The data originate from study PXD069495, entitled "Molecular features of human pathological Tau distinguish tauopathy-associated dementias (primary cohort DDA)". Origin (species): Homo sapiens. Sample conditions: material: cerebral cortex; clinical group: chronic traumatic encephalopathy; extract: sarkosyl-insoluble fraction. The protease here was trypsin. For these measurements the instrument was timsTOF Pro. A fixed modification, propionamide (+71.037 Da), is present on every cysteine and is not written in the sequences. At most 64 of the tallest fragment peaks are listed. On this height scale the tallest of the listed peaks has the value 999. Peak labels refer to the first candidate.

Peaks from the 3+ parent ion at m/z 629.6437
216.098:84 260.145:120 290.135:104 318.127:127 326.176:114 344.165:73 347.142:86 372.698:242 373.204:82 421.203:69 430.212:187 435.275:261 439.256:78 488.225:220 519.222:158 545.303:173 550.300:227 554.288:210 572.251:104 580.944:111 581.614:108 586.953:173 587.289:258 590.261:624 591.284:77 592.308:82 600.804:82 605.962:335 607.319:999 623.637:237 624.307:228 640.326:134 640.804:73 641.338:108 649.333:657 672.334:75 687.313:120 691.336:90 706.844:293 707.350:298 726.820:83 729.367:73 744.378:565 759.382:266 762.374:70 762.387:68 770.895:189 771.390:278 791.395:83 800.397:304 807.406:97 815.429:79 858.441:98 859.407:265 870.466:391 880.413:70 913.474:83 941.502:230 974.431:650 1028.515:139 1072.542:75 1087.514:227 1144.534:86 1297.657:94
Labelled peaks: 435.275: y3 +FIR; 550.300: y4 +D; 607.319: y5 +G; 744.378: y6 +H; 372.698: y6²⁺; 859.407: y7 +D; 430.212: y7²⁺; 974.431: y8 +D; 1087.514: y9 +L; 600.804: y10²⁺ +L; 1297.657: y11 +P; 649.333: y11²⁺; 706.844: y12²⁺ +D; 770.895: y13²⁺ +K; 586.953: y15³⁺ +SM; 605.962: y16³⁺ +G; 216.098: b3 +AGS; 347.142: b4 +M; 590.261: b6 +KD; 687.313: b7 +P; 344.165: b7²⁺; 800.397: b8 +L; 913.474: b9 +L; 1028.515: b10 +D; 640.804: b12²⁺ +DH; 726.820: b14²⁺ +GD; 421.203: y7-H2O²⁺; 640.326: y11-H2O²⁺; 762.374: y13-NH3²⁺; 572.251: b6-H2O; 623.637: parent-H2O³⁺; 260.145: internal MK; 439.256: internal DPLL; 587.289: y15³⁺ iso1; 707.350: y12²⁺ iso1
Peptide: AGSMKDPLLDDHGDFIR
Estimated probability: 0.99
PTMs: none | Matched intensity: 68% | Protein's organism: Homo sapiens | Residues the ladder does not order: F15-R17